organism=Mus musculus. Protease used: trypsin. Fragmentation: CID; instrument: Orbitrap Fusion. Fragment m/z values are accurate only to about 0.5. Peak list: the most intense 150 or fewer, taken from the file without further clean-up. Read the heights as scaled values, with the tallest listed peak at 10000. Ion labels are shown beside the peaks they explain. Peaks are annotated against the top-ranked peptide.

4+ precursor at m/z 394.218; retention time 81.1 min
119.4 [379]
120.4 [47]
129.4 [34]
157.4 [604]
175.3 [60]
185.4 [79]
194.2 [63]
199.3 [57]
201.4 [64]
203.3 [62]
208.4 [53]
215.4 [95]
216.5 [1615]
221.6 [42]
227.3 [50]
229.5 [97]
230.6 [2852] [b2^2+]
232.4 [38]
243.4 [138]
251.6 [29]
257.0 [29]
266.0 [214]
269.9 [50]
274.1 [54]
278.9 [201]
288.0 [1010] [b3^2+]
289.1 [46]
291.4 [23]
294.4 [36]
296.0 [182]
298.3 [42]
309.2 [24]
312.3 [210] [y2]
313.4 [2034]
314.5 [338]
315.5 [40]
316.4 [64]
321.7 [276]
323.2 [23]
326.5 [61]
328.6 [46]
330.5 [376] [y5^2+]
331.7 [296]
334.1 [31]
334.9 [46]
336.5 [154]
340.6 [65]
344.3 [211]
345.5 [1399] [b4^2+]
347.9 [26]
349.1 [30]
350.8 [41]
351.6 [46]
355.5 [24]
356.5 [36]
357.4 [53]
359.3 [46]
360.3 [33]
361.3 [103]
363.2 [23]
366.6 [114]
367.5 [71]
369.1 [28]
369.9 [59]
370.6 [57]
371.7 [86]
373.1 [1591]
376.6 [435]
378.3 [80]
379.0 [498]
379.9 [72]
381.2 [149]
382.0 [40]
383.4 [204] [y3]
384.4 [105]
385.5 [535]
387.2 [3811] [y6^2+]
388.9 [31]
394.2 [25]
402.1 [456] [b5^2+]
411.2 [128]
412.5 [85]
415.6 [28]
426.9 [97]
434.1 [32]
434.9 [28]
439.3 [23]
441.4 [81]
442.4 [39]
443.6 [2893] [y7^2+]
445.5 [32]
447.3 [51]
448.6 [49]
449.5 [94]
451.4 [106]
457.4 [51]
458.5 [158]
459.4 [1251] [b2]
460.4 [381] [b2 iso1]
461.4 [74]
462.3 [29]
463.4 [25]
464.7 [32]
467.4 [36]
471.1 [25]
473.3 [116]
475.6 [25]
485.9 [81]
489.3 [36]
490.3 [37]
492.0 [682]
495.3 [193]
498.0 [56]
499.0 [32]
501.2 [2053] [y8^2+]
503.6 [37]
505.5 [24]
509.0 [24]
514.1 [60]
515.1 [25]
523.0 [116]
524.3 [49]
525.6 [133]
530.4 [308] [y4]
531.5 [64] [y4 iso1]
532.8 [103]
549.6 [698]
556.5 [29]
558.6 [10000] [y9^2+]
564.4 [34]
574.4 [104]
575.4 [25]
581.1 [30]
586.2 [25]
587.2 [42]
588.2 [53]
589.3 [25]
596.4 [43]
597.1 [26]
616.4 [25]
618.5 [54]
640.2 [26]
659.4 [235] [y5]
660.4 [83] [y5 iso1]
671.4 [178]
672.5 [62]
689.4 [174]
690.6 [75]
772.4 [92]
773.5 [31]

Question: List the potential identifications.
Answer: TK(+229.16)DDIIEFAHR
Est. probability: 99%

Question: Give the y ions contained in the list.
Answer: y2, y3, y4, y5, y6, y7, y8 and y9.

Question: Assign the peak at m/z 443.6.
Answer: m/z 443.6 is due to y7^2+, that is, the last 7 residues (IIEFAHR), charge 2+.

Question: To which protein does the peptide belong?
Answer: Protein disulfide-isomerase TMX3 (Tmx3, Q8BXZ1), residues 121 to 131.